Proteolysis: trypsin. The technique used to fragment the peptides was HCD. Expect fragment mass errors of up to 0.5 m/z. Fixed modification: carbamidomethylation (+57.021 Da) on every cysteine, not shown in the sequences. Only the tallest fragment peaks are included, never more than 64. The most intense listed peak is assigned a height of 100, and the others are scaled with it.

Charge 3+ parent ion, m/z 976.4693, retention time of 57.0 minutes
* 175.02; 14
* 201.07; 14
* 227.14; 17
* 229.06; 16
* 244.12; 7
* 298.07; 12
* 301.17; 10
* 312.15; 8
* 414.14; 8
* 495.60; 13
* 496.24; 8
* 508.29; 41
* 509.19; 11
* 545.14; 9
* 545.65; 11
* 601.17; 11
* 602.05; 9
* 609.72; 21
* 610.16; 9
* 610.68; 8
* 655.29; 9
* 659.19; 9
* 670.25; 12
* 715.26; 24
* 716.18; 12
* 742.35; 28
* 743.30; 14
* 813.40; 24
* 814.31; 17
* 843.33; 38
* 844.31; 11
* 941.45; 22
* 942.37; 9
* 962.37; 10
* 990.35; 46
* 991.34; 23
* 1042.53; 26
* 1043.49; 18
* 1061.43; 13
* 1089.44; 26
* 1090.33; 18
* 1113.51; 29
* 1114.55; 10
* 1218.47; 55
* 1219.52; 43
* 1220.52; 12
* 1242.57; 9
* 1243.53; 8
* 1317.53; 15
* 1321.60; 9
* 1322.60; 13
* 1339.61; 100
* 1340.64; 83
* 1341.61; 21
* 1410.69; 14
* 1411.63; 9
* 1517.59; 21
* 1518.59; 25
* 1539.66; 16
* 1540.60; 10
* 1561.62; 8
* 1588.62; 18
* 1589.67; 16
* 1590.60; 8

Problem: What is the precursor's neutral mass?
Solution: The expression (m/z − 1.00728) × 3 evaluates to 2926.386 Da.

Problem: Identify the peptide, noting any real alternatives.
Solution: RQEGEDQFVEVAEAPEATQASFPVHR
Probability: 99%

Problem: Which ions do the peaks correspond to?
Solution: 175.02 = y_1, 312.15 = y_2, 414.14 = b_3, 495.60 = b_8(2+), 508.29 = y_4, 509.19 = y_4 iso1, 545.14 = b_9(2+), 609.72 = b_10(2+), 655.29 = y_5, 659.19 = b_11(2+), 670.25 = y_12(2+), 715.26 = b_6, 716.18 = b_6 iso1, 742.35 = y_6, 743.30 = y_6 iso1, 813.40 = y_7, 843.33 = b_7 or b_15(2+), 941.45 = y_8, 942.37 = y_8 iso1, 962.37 = a_8, 990.35 = b_8, 991.34 = b_8 iso1, 1042.53 = y_9, 1043.49 = y_9 iso1, 1061.43 = a_9, 1089.44 = b_9, 1090.33 = b_9 iso1, 1113.51 = y_10, 1114.55 = y_10 iso1, 1218.47 = b_10, 1219.52 = b_10 iso1, 1242.57 = y_11, 1243.53 = y_11 iso1, 1317.53 = b_11, 1321.60 = y_12-18, 1322.60 = y_12-17 or y_24(2+), 1339.61 = y_12, 1340.64 = y_12 iso1, 1410.69 = y_13, 1411.63 = y_13 iso1, 1517.59 = b_13, 1539.66 = y_14, 1540.60 = y_14 iso1, 1588.62 = b_14, 1589.67 = b_14 iso1

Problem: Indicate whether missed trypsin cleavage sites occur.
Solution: Cleavage was missed after R1, for a total of 1.

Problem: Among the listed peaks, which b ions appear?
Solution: b3, b6, b8, b9, b10, b11, b13 and b14.

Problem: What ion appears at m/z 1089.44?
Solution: m/z 1089.44 = b_9; the first 9 residues (RQEGEDQFV), charge 1+.

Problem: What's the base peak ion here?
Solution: The ion at m/z 1339.61 is y_12, corresponding to the last 12 residues (PEATQASFPVHR), charge 1+.